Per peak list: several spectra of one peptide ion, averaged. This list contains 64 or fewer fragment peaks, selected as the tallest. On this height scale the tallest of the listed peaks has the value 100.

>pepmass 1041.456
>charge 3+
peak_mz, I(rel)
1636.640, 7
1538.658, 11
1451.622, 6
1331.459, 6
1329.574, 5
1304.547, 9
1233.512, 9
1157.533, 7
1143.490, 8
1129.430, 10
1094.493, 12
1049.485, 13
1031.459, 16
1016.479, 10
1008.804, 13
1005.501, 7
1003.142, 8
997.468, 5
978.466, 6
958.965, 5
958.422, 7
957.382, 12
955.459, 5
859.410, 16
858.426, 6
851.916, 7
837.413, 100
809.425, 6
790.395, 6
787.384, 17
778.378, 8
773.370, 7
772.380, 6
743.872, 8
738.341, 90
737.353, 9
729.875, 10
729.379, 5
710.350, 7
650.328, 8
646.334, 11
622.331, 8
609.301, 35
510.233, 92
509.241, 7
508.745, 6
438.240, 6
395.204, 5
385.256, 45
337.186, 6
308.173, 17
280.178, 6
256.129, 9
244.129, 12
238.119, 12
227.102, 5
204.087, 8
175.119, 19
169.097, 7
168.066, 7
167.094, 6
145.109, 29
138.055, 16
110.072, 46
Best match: (+144.10)-YSDVEVPASVTGHSFASDGDSGTC(+57.02)S(+79.97)PLR
Est. probability: 75%
Other contenders: (+144.10)-YSDVEVPASVTGHSFASDGDS(+79.97)GTC(+57.02)SPLR, probability 15%
Too few site-determining ions to place the modification firmly.
Source protein: Alpha-adducin (Add1, Q9QYC0) | Taxon: Mus musculus
Peak assignments for the first candidate:
110.07  immonium H
145.11  tag ion
169.10  PA internal
175.12  y1
238.12  PAS-H2O internal
256.13  PAS internal
280.18  a1
308.17  b1
385.26  y3
395.20  b2
510.23  b3
609.30  b4
710.35  a5
738.34  b5
743.87  b13²⁺
772.38  y7-H3PO4
778.38  b14-H2O²⁺
787.38  b14²⁺
809.43  a6
837.41  b6
851.92  b15-H2O²⁺
859.41  y8-H3PO4
957.38  y8
997.47  b18²⁺
1005.50  b8
1008.80  precursor-H3PO4³⁺
1031.46  y10-H3PO4
1094.49  y22-H3PO4²⁺
1129.43  y10
1143.49  y22²⁺
1233.51  y12-H3PO4
1304.55  y13-H3PO4
1451.62  y14-H3PO4
1538.66  y15-H3PO4
1636.64  y15

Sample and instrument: The sample was taken from Mus musculus. Fragmentation was carried out by HCD.